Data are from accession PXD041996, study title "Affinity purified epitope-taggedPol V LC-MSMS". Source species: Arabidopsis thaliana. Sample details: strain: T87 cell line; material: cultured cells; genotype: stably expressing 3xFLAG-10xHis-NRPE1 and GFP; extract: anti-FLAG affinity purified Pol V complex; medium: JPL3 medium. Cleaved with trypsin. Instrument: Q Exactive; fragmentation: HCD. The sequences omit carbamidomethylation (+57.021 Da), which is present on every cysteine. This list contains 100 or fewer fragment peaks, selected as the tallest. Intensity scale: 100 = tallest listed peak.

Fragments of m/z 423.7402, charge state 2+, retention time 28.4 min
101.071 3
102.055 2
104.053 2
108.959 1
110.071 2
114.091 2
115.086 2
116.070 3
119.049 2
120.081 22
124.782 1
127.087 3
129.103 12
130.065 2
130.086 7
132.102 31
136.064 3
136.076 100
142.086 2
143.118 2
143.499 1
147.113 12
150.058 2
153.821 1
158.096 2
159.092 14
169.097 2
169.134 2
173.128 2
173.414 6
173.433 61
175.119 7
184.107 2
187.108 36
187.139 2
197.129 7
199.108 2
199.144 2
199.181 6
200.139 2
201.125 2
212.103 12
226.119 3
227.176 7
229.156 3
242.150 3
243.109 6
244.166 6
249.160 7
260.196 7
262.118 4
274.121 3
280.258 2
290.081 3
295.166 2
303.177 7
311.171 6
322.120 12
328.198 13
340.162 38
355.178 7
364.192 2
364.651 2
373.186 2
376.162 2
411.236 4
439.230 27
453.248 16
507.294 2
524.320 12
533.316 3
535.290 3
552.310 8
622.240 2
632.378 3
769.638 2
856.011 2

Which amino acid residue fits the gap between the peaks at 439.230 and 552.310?
Delta = 113.080; match: leucine or isoleucine (L/I) (residue mass 113.084).

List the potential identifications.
{"VPNQLYL": "good"}

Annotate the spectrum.
imm. Q (101.07), y1-H2O (114.09), y1 (132.10), imm. Y (136.08), a2 (169.13), b2 (197.13), y2 (295.17), b3 (311.17), internal-PNQ (340.16), a4 (411.24), b4 (439.23), internal-PNQL (453.25), a5 (524.32), b5-NH3 (535.29), b5 (552.31)

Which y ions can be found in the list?
y1 and y2.

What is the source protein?
Assimilatory sulfite reductase (ferredoxin), chloroplastic (SIR, Q9LZ66), residues 142 to 148 (other genes whose proteins hold it: 1).